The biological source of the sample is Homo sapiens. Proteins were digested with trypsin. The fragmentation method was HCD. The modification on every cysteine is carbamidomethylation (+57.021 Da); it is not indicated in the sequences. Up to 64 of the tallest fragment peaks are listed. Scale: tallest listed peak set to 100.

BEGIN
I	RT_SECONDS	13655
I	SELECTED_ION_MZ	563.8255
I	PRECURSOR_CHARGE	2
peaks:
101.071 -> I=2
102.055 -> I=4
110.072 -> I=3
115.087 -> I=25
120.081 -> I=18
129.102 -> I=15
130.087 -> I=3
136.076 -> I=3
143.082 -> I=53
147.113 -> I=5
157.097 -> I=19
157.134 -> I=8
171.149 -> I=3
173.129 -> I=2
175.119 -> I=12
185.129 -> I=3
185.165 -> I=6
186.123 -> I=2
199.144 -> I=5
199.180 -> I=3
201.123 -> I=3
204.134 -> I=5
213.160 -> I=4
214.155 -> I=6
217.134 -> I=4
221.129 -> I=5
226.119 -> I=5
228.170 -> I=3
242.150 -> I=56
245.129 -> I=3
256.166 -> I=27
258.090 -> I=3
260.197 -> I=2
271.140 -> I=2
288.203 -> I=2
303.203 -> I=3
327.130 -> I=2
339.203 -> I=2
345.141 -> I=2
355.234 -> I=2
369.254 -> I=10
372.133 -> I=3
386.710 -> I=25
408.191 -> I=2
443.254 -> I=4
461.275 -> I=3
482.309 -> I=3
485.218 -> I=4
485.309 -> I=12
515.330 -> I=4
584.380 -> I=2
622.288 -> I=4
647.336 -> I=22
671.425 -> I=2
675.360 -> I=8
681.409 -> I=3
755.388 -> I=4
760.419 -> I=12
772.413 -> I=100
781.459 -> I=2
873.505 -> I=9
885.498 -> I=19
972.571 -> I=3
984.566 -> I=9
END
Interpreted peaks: 175.12 -> y1 | 288.20 -> y2 | 515.33 -> y4 | 675.36 -> y5 | 772.41 -> y6 | 386.71 -> y6²⁺ | 885.50 -> y7 | 443.25 -> y7²⁺ | 984.57 -> y8 | 143.08 -> b1 | 242.15 -> b2 | 355.23 -> b3 | 755.39 -> y6-NH3 | 115.09 -> a1 | 214.16 -> a2 | 185.17 -> int(VL-CO) | 213.16 -> int(VL) | 258.09 -> int(PC) | 372.13 -> int(PCN) | 485.22 -> int(LPCN)
Top candidate: [Carbamyl]-VVLPCNLLR
P(correct): 99%
Could also be: nothing close
Modified residues: carbamylation on the N-terminus; Precursor error: +3.2 ppm; Intensity explained: 58%; Cleavages seen: 7 of 8; Protein: DNA-directed RNA polymerase II subunit RPB1 (POLR2A, P24928); Protein positions: 977-985; Order not fixed by the main ion series: N6-L7